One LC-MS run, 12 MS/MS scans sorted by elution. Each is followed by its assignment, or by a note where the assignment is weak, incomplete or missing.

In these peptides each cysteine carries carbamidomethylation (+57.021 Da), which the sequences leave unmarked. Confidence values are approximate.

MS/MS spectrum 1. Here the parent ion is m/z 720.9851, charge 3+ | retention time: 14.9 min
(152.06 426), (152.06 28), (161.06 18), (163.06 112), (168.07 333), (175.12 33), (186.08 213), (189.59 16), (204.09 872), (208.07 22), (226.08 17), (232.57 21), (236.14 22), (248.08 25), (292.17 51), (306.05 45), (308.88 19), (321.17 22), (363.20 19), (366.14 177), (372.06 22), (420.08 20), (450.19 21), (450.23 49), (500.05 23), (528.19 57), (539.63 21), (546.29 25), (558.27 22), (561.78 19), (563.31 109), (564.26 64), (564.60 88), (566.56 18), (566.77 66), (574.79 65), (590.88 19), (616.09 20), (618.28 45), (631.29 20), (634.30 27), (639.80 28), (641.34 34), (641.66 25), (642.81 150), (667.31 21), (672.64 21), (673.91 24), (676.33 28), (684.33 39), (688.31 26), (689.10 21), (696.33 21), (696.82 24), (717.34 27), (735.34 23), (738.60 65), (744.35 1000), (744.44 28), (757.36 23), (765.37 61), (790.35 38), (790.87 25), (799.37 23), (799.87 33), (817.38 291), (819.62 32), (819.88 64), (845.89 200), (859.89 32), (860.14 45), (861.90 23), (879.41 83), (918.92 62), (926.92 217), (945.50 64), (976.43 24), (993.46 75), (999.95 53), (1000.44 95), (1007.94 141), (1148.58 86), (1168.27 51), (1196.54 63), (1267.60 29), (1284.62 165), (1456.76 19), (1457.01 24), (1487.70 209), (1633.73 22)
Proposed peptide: YKN(+876.32)NSDISSTR
Conf.: fairly confident, 90%
Next best: none
Peak assignments: 744.35 [Y1^2+] | 204.09 [HexNAc oxonium] | 168.07 [HexNAc-2H2O oxonium] | 817.38 [b7-18] | 926.92 [Y3^2+] | 186.08 [HexNAc-H2O oxonium] | 1487.70 [Y1] | 845.89 [Y2^2+] | 366.14 [HexHexNAc oxonium] | 1284.62 [Y0] | 642.81 [Y0^2+] | 1007.94 [Y4^2+] | 563.31 [y5] | 564.60 [Y2^3+ iso1] | 879.41 [y8] | 993.46 [y9] | 564.26 [Y2^3+] | 918.92 [Y2+Fuc^2+] | 765.37 [y7] | 528.19 [Hex2HexNAc oxonium] | 292.17 [b2] | 450.23 [y4] | 618.28 [Y3^3+] | 175.12 [y1] | 546.29 [y5-17] | 976.43 [y9-17] | 363.20 [y3]

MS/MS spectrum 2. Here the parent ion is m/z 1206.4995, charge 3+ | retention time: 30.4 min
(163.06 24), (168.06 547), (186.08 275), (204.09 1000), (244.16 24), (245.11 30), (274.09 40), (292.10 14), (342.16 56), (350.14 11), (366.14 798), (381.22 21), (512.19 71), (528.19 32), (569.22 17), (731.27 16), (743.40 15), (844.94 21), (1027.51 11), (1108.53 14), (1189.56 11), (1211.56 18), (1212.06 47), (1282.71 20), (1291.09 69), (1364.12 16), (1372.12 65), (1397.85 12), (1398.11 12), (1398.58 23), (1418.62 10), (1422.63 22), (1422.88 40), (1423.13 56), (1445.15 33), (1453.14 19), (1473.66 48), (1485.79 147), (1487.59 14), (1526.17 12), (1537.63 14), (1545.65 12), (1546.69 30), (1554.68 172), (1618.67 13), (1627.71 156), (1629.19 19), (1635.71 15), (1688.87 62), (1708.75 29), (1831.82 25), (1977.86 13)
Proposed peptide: AEFNITLIHPK carrying about 2335 Da of N-glycan of unsettled composition
Conf.: fairly confident, 90%
Next best: none
Peak assignments: 204.09 [HexNAc oxonium] | 366.14 [HexHexNAc oxonium] | 168.06 [HexNAc-2H2O oxonium] | 186.08 [HexNAc-H2O oxonium] | 1485.79 [Y1] | 512.19 [HexHexNAcFuc oxonium] | 1688.87 [Y2] | 528.19 [Hex2HexNAc oxonium] | 244.16 [y2] | 381.22 [y3] | 844.94 [Y2^2+] | 1282.71 [Y0] | 743.40 [Y1^2+]

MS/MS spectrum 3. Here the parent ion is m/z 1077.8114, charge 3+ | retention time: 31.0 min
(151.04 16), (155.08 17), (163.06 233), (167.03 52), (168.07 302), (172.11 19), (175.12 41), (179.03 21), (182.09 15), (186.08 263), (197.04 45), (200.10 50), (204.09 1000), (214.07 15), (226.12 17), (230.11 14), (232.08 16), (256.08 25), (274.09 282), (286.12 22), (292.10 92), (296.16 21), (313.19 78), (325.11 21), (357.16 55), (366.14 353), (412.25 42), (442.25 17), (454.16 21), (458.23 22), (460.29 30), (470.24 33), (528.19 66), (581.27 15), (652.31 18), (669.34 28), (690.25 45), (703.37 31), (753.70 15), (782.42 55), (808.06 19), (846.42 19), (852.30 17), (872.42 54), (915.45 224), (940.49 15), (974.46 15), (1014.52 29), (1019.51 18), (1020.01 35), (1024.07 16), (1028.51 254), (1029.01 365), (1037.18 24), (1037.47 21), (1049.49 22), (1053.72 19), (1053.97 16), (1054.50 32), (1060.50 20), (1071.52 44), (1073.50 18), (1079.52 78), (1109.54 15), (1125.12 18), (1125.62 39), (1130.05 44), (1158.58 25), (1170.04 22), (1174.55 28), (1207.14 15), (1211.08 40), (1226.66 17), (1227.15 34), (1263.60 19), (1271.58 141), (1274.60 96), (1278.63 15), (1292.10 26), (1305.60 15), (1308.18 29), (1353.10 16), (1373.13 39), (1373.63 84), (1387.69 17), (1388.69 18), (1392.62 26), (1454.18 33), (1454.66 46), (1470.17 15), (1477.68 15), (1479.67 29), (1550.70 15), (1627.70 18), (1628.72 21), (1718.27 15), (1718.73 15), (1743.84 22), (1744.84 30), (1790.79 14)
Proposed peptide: GLTFQQNASSMCVPDQDTAIR carrying about 892 Da of N-glycan of unsettled composition
Conf.: fairly confident, 90%
Next best: none
Peak assignments: 204.09 [HexNAc oxonium] | 366.14 [HexHexNAc oxonium] | 168.07 [HexNAc-2H2O oxonium] | 186.08 [HexNAc-H2O oxonium] | 915.45 [y8] | 1271.58 [Y1^2+] | 1373.63 [Y2^2+ iso1] | 528.19 [Hex2HexNAc oxonium] | 357.16 [int(CVP)] | 175.12 [y1] | 1373.13 [Y2^2+] | 703.37 [y6] | 460.29 [y4] | 1014.52 [y9] | 1174.55 [y10] | 1392.62 [y12] | 1170.04 [Y0^2+] | 458.23 [y8^2+] | 1550.70 [y14] | 1305.60 [y11]

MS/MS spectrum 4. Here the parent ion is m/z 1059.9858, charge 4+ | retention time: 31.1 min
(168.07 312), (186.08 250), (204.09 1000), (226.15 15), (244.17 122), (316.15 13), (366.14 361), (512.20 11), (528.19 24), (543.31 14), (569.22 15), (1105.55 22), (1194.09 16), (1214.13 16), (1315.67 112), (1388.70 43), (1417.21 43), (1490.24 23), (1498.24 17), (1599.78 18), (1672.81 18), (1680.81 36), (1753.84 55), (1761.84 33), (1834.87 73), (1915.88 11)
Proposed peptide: unidentified

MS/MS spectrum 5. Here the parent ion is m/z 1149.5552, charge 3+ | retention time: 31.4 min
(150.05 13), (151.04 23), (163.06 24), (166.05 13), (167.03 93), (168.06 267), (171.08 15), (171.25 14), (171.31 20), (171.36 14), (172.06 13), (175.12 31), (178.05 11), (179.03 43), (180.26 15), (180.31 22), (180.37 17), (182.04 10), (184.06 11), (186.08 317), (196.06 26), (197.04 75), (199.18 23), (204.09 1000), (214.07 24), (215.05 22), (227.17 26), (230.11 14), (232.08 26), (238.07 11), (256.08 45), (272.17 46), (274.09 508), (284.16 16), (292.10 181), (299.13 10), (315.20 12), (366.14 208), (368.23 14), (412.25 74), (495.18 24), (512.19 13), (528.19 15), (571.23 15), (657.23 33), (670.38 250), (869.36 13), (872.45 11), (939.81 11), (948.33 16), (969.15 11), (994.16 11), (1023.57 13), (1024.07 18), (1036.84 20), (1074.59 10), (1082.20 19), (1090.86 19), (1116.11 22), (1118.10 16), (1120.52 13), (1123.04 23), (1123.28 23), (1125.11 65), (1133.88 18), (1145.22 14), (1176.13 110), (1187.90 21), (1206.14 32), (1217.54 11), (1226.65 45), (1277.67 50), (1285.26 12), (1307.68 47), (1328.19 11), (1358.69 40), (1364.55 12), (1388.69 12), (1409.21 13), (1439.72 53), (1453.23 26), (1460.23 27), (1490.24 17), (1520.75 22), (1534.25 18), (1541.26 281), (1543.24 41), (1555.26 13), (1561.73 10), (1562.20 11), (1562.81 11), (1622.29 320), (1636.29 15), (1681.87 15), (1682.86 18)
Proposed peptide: IIVPLNNRENISDPTSPLR, glycosylated (about 1298 Da of glycan, composition uncertain)
Conf.: fairly confident, 90%
Next best: none
Peak assignments: 204.09 [HexNAc oxonium] | 186.08 [HexNAc-H2O oxonium] | 168.06 [HexNAc-2H2O oxonium] | 670.38 [y6] | 366.14 [HexHexNAc oxonium] | 1176.13 [Y1^2+] | 1439.72 [Y4^2+] | 1277.67 [Y2^2+] | 1358.69 [Y3^2+] | 175.12 [y1] | 227.17 [b2] | 199.18 [a2] | 1520.75 [Y5^2+] | 528.19 [Hex2HexNAc oxonium] | 368.23 [y3-17] | 872.45 [y8] | 1074.59 [Y0^2+]

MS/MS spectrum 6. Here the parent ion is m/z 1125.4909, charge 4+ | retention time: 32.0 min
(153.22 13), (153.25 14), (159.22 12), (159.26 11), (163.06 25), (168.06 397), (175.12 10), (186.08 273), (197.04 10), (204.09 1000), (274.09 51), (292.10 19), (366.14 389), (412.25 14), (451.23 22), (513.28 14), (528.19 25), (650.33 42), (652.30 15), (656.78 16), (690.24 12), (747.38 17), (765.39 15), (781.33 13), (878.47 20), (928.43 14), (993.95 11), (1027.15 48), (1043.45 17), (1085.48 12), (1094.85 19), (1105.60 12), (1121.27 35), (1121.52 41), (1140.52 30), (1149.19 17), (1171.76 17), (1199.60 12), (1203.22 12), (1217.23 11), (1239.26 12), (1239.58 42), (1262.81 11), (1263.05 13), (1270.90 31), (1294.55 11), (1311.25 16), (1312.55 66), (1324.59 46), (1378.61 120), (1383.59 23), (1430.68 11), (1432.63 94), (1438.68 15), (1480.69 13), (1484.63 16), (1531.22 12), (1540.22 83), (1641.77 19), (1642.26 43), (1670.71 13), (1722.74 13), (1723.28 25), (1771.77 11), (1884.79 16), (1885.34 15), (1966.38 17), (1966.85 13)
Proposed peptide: AEIHGGSLINLTWTAPGDDYDHGTAHK plus an N-glycan near 1623 Da; its composition is open
Conf.: fairly confident, 90%
Next best: none
Peak assignments: 204.09 [HexNAc oxonium] | 168.06 [HexNAc-2H2O oxonium] | 366.14 [HexHexNAc oxonium] | 186.08 [HexNAc-H2O oxonium] | 1540.22 [Y1^2+] | 1312.55 [y12] | 1027.15 [Y1^3+] | 1642.26 [Y2^2+ iso1] | 650.33 [y6] | 528.19 [Hex2HexNAc oxonium] | 1383.59 [y13] | 451.23 [b4] | 878.47 [b9] | 1641.77 [Y2^2+] | 1094.85 [Y2^3+] | 1043.45 [y9] | 747.38 [b8-18] | 1484.63 [y14] | 656.78 [y12^2+] | 1438.68 [Y0^2+] | 765.39 [b8] | 652.30 [b7] | 928.43 [y8] | 513.28 [y5] | 1670.71 [y15] | 1105.60 [b11] | 1771.77 [y16] | 1294.55 [y12-18]

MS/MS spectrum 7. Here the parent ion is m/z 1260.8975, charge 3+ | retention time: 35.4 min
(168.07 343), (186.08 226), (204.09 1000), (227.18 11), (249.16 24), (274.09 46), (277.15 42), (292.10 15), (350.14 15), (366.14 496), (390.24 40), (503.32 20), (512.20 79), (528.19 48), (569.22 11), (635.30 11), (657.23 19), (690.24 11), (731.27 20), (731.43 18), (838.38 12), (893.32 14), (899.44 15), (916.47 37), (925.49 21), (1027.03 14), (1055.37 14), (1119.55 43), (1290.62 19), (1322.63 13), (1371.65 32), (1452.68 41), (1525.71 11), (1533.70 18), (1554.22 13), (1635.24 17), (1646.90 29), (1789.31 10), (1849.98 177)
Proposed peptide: YIIILDPAISGNETK carrying about 2134 Da of N-glycan of unsettled composition
Conf.: fairly confident, 90%
Next best: none
Peak assignments: 204.09 [HexNAc oxonium] | 366.14 [HexHexNAc oxonium] | 168.07 [HexNAc-2H2O oxonium] | 186.08 [HexNAc-H2O oxonium] | 1849.98 [Y1] | 512.20 [HexHexNAcFuc oxonium] | 528.19 [Hex2HexNAc oxonium] | 277.15 [b2] | 390.24 [b3] | 916.47 [y9] | 1646.90 [Y0] | 249.16 [a2] | 925.49 [Y1^2+] | 503.32 [b4] | 731.43 [b6] | 1027.03 [Y2^2+] | 635.30 [y6] | 227.18 [int(II)]

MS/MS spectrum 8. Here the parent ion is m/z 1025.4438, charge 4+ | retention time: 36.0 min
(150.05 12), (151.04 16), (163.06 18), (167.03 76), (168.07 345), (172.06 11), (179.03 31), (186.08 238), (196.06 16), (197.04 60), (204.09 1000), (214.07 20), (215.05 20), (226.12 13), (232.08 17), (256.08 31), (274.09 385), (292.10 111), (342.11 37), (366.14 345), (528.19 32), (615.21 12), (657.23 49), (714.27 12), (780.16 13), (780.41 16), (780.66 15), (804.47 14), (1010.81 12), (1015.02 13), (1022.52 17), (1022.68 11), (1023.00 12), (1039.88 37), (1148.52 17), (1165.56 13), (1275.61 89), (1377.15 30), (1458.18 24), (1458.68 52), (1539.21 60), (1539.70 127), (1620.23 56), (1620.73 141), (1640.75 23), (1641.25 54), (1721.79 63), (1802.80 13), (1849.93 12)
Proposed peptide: no reliable match

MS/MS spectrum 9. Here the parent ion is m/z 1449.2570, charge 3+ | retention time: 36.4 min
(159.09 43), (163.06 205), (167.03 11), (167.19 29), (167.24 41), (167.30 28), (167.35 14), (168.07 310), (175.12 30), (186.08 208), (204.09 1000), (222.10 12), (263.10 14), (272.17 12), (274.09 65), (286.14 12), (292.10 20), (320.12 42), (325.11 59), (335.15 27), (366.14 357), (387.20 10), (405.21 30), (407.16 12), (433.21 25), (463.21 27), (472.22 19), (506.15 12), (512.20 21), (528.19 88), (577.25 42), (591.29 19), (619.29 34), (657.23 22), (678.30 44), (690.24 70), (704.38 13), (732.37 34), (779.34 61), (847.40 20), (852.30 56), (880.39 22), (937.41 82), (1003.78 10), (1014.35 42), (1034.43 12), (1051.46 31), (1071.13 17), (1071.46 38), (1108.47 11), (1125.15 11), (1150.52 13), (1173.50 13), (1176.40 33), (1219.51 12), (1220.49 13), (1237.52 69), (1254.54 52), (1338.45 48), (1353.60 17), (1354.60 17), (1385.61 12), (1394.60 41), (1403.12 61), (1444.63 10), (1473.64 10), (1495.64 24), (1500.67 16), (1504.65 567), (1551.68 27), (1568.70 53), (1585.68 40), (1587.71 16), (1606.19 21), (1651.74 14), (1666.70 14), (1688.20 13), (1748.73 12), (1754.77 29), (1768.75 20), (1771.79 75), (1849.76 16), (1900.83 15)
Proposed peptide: FDGLWIDM(+15.99)NEPSSFVNGTTTNQCR with an N-glycan of about 1541 Da, composition not settled
Conf.: fairly confident, 90%
Next best: none
Peak assignments: 204.09 [HexNAc oxonium] | 1504.65 [Y1^2+] | 366.14 [HexHexNAc oxonium] | 168.07 [HexNAc-2H2O oxonium] | 186.08 [HexNAc-H2O oxonium] | 528.19 [Hex2HexNAc oxonium] | 937.41 [y8] | 1237.52 [b10] | 779.34 [y6] | 1403.12 [Y0^2+] | 1568.70 [y14] | 678.30 [y5] | 159.09 [imm. W] | 577.25 [y4] | 320.12 [b3] | 1071.46 [Y2^3+ iso1] | 619.29 [b5] | 732.37 [b6] | 1051.46 [y9] | 175.12 [y1] | 405.21 [a4] | 1754.77 [b15] | 335.15 [y2] | 463.21 [y3] | 1551.68 [y14-17] | 433.21 [b4] | 880.39 [y7] | 1606.19 [Y2^2+] | 847.40 [b7] | 591.29 [a5] | 472.22 [int(DGLW)] | 1071.13 [Y2^3+] | 263.10 [b2] | 704.38 [a6] | 1220.49 [b10-17] | 1150.52 [y10] | 506.15 [int(DM(+15.99)NE)] | 1034.43 [y9-17] | 286.14 [int(DGL)] | 1219.51 [b10-18] | 1125.15 [Y3^3+] | 1108.47 [b9] | 1444.63 [b13-64]

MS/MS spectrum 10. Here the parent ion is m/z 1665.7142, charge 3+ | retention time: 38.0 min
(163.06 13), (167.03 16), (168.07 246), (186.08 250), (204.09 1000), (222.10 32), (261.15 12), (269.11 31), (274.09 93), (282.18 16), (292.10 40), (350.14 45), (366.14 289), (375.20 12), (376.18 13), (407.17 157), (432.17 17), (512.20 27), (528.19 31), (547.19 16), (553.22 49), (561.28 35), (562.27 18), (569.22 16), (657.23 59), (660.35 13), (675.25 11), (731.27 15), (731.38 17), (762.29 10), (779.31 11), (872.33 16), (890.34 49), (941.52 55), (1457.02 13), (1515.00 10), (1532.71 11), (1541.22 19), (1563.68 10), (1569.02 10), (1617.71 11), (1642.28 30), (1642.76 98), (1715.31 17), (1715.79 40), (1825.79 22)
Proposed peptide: none found

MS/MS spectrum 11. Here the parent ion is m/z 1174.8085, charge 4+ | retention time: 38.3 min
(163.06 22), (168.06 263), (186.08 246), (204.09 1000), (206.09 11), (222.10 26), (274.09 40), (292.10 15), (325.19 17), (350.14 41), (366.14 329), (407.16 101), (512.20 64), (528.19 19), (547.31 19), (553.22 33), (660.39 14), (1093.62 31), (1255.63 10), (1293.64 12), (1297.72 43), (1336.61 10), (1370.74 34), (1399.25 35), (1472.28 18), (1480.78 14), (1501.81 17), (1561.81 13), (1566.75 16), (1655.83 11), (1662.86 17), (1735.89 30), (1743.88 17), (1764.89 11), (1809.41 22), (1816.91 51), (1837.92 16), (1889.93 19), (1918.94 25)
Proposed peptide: unknown

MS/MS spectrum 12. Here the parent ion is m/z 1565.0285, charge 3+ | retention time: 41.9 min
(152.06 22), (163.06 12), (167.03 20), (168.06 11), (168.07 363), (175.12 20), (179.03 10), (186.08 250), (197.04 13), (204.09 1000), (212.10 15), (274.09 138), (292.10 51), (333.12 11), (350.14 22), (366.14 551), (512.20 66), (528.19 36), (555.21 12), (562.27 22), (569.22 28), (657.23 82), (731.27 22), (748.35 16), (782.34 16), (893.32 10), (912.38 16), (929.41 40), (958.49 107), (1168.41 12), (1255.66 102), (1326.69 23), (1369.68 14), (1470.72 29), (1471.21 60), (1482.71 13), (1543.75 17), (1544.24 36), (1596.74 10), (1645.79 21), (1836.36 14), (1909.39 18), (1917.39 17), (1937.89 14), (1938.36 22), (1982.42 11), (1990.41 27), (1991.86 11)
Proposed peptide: NPNNDQVFPNGTLAPSIPIWGGSWR with an N-glycan of about 1956 Da, composition not settled
Conf.: fairly confident, 90%
Next best: none
Peak assignments: 204.09 [HexNAc oxonium] | 366.14 [HexHexNAc oxonium] | 168.07 [HexNAc-2H2O oxonium] | 186.08 [HexNAc-H2O oxonium] | 958.49 [y8] | 1255.66 [y11] | 512.20 [HexHexNAcFuc oxonium] | 1471.21 [Y1^2+ iso1] | 929.41 [b8] | 1544.24 [Y1+Fuc^2+ iso1] | 528.19 [Hex2HexNAc oxonium] | 1470.72 [Y1^2+] | 1326.69 [y12] | 562.27 [y5] | 175.12 [y1] | 1543.75 [Y1+Fuc^2+] | 748.35 [y6] | 912.38 [b8-17] | 782.34 [b7] | 212.10 [b2] | 1482.71 [b14] | 555.21 [b5]

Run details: Tissue samples come in paired C and N pieces from nine donors (G2–G10), possibly cancer and adjacent normal tissue. Plasma and RB samples were processed in triplicate with additional pretreatment variants (SMSC, RPR). Digest: trypsin. Fragmentation by HCD.